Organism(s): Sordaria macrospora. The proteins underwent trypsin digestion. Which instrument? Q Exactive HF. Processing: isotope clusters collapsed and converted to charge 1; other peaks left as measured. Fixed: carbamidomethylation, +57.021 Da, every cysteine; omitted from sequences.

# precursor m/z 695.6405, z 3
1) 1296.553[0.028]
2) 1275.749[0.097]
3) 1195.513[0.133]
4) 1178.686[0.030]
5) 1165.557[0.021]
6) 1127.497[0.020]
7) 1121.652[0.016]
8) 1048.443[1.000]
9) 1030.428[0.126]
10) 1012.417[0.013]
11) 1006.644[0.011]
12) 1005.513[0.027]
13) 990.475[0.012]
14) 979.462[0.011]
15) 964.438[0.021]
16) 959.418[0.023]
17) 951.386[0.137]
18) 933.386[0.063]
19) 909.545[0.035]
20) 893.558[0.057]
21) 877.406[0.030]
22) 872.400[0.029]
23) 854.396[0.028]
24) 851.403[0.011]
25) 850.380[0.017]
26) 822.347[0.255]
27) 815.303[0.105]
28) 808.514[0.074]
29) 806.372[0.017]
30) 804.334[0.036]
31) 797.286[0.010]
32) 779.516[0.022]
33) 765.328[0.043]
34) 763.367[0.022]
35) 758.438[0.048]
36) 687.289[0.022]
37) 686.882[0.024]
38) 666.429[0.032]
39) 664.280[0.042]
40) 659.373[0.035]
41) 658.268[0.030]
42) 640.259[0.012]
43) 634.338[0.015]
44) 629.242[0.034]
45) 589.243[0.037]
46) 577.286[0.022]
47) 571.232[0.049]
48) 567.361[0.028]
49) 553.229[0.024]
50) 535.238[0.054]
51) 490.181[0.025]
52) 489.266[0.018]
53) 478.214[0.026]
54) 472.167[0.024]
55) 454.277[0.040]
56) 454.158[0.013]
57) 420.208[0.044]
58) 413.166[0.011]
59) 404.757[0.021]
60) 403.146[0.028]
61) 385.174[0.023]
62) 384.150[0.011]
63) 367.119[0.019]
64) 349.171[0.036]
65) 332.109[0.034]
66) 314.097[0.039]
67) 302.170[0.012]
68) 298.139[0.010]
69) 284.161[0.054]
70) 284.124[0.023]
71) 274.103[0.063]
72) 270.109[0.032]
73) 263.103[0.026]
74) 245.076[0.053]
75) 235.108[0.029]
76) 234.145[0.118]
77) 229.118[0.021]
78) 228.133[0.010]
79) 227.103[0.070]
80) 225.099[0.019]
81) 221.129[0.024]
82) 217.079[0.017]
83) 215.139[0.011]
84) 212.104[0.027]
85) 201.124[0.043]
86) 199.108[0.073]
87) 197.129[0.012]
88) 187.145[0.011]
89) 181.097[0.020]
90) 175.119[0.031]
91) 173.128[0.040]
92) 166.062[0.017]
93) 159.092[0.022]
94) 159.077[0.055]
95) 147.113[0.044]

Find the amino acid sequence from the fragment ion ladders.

At charge 3+, a precursor m/z of 695.6405 gives a neutral mass of 2083.900 Da.

Beginning at water plus a proton (19.018), read the y ions from the C-terminus:
y1 147.113: +128.095 = K
y2 234.145: +87.032 = S
y3 349.171: +115.026 = D
y4 420.208: +71.037 = A
y5 535.238: +115.030 = D
y6 664.280: +129.042 = E
y7 765.328: +101.048 = T
y8 822.347: +57.019 = G
y9 951.386: +129.039 = E
y10 1048.443: +97.057 = P
y11 1195.513: +147.070 = F
y12 1296.553: +101.040 = T
Mass difference, last y ion to MH+: 788.35 = a gap, not read here

The b ladder begins at 1.007 (a proton) and is read from the N-terminus:
b2 159.077: +158.070 = a gap that fits A + S, or G + T (order open)
b3 274.103: +115.026 = D
b4 403.146: +129.043 = E
b5 490.181: +87.035 = S
b6 589.243: +99.062 = V

b 589.243 plus y 1296.553 differs from the neutral mass plus two protons by 200.12 = a gap that fits L/I + S, or T + V (order open)

From these steps alone: [158.070]DESV[200.12]TFPEGTEDADSK.

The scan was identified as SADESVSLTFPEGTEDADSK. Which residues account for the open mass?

158.070 Da is SA, whose residues add up to 158.069.
200.12 Da is SL, whose residues add up to 200.116.
The peptide's calculated mass is 2083.907 Da.

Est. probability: 0.99
Annotation: 147.113 is y1 | 159.077 is b2 | 173.128 is internal SL-28 | 187.145 is internal LT-28 | 197.129 is internal LT-18 | 199.108 is internal PE-28 | 201.124 is internal SL | 215.139 is internal LT | 227.103 is internal PE | 234.145 is y2 | 245.076 is internal DE | 274.103 is b3 | 284.124 is internal PEG | 284.161 is internal SLT-18 | 302.170 is internal SLT | 314.097 is internal DES-18 | 332.109 is internal DES | 349.171 is y3 | 385.174 is internal PEGT | 403.146 is b4 | 420.208 is y4 | 472.167 is b5-18 | 490.181 is b5 | 535.238 is y5 | 571.232 is b6-18 | 589.243 is b6 | 629.242 is internal PEGTED | 658.268 is b7-18 | 664.280 is y6 | 765.328 is y7 | 804.334 is y8-18 | 822.347 is y8 | 872.400 is b9-18 | 933.386 is y9-18 | 951.386 is y9 | 1030.428 is y10-18 | 1048.443 is y10 | 1195.513 is y11 | 1296.553 is y12